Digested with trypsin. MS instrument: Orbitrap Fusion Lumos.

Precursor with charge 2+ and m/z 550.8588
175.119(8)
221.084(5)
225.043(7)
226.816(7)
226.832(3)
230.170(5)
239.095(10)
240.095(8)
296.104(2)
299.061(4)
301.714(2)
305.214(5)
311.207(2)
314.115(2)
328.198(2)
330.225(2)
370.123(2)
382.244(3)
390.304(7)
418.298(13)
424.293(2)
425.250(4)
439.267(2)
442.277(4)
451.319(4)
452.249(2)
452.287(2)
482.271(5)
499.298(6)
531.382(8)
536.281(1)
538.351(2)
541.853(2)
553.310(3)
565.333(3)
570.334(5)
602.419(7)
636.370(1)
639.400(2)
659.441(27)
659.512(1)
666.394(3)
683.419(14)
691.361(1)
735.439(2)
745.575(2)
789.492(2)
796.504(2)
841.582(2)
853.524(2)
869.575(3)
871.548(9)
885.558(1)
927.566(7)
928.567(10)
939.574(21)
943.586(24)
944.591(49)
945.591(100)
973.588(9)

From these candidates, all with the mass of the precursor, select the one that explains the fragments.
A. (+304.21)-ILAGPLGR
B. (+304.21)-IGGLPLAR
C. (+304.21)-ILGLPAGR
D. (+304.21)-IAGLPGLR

It's A: (+304.21)-ILAGPLGR. Match counts for b and y ions: 10 for A, 3 for B, 6 for C and 5 for D.

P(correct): 0.99
Peak labels: 175.119 y1, 305.214 intact tag, 328.198 y3-NH3, 390.304 a1, 418.298 b1, 425.250 y4-NH3, 442.277 y4, 482.271 y5-NH3, 499.298 y5, 531.382 b2, 541.853 p-H2O++, 553.310 y6-NH3, 570.334 y6, 602.419 b3, 659.441 b4, 666.394 y7-NH3, 683.419 y7, 841.582 a6, 869.575 b6